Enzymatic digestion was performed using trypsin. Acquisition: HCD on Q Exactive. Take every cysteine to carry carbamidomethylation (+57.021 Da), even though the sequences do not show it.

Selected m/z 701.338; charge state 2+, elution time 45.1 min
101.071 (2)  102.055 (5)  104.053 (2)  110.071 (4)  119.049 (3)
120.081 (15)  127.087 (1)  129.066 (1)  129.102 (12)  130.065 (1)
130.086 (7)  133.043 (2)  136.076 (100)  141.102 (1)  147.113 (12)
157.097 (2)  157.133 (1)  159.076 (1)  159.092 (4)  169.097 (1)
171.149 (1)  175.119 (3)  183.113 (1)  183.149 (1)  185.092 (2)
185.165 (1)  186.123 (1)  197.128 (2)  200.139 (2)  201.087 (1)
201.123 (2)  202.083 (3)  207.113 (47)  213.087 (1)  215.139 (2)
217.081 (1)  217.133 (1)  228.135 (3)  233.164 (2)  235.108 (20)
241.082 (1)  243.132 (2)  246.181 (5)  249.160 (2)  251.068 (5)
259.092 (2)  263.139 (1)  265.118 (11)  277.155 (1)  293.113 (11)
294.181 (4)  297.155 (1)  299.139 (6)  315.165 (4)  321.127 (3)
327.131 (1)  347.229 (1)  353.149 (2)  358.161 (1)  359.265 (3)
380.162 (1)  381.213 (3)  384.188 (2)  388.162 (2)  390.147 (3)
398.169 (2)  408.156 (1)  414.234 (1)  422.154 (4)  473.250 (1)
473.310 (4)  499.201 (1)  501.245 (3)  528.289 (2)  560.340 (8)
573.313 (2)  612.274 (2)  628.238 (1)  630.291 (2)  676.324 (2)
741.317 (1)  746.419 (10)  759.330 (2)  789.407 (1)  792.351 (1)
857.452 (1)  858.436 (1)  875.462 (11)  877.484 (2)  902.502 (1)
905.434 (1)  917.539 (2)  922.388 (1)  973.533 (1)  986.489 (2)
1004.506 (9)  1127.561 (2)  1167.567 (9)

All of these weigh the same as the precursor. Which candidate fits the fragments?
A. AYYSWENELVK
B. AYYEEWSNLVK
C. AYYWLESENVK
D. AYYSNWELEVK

Option B. b and y ions that find a matching peak: 7 for A, 11 for B, 6 for C and 6 for D.

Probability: 99%
Fragment ions: imm(E) 102.055, y1-H2O+ 129.102, y1-NH3+ 130.086, imm(Y) 136.076, y1+ 147.113, imm(W) 159.092, int(NL-CO) 200.139, int(SN) 202.083, a2+ 207.113, int(NL) 228.135, b2+ 235.108, int(EE-H2O) 241.082, y2+ 246.181, int(EE) 259.092, int(YE-CO) 265.118, int(YE) 293.113, int(SNL-H2O) 297.155, int(YY-CO) 299.139, int(SNL) 315.165, int(YY) 327.131, y3+ 359.265, b3-H2O+ 380.162, int(WSN) 388.162, b3+ 398.169, int(SNLV) 414.234, int(YEE) 422.154, y4+ 473.310, int(WSNL) 501.245, y5+ 560.340, y6+ 746.419, y7-H2O+ 857.452, y7-NH3+ 858.436, y7+ 875.462, y8-H2O+ 986.489, y8+ 1004.506, y9+ 1167.567